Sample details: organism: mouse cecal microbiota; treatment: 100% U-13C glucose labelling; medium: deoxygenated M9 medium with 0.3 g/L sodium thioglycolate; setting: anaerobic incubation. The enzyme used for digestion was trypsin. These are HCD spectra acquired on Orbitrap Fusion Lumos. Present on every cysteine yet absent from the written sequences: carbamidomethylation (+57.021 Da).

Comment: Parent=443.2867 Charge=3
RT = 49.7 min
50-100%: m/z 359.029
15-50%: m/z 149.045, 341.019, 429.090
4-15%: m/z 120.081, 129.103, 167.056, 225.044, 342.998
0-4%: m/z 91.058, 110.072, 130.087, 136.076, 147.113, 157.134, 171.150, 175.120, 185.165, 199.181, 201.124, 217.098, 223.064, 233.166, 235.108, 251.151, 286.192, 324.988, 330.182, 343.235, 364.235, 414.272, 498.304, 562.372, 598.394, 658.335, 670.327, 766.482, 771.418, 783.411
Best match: VVLHLPAALAPVK
Reliability: fairly confident
Precursor error: -0.4 ppm
Order taken from the database: V1-L5, P6-A7, A8-L9, P11-V12
Fragment matches: 110.072 = H immonium | 129.103 = y1-H2O | 130.087 = y1-NH3 | 147.113 = y1 | 171.150 = a2 | 343.235 = y3 | 414.272 = y4 | 562.372 = b5 | 598.394 = y6 | 766.482 = y8